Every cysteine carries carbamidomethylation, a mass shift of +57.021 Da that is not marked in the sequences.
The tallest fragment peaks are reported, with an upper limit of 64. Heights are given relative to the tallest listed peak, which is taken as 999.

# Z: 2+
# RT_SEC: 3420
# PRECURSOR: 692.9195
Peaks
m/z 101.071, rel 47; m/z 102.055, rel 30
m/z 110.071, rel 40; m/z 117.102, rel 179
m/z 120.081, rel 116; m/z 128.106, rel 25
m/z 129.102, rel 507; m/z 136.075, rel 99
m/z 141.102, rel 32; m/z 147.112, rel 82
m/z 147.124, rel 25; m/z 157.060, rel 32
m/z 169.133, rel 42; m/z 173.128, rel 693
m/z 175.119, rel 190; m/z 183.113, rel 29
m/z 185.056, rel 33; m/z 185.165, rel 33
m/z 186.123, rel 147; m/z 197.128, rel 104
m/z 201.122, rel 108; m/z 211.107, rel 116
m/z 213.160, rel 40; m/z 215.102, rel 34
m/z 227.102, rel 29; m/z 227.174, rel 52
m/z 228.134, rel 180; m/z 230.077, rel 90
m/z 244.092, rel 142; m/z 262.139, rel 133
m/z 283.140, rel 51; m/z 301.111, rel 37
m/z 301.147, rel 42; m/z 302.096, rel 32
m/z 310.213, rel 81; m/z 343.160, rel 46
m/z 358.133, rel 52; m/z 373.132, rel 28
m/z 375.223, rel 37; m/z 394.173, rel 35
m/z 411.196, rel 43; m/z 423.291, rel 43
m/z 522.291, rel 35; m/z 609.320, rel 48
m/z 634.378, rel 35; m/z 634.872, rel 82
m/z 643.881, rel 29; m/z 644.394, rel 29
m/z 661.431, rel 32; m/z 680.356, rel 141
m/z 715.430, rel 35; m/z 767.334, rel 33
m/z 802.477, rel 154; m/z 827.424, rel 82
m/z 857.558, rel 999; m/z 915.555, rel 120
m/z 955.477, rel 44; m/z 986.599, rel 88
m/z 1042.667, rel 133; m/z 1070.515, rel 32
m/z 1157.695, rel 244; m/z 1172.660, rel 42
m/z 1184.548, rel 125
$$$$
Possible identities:
#1 VQDGKPVILLFR	0.90
Formula: C65H109N17O16
Intensity explained: 37%
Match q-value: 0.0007
Source protein: Aladin (AAAS, Q9NRG9)
Residues: 421-432
Species: Homo sapiens
Stretches of unproven order: V1-Q2, G4-K5, P6-V7, I8-F11
Ion assignments:
857.558	y7
1157.695	y10
175.119	y1
228.134	b2
1042.667	y9
120.081	F immonium
211.107	b2-17
634.872	y11-17(2+)
310.213	int(PVI)
101.071	Q immonium
343.160	b3
301.147	int(DGK)
301.111	int(QDG)
634.378	y11-18(2+)
661.431	y5

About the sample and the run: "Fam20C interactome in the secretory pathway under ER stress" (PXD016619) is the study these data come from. organism=Homo sapiens. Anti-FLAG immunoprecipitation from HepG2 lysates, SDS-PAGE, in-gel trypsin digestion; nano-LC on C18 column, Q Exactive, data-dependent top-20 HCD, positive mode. Experimental condition: strain: HepG2; material: cells; genotype: FLAG-tagged Fam20C overexpression; extract: anti-FLAG immunoprecipitation, in-gel digest. enzyme=trypsin. Spectra from Q Exactive, fragmentation method HCD.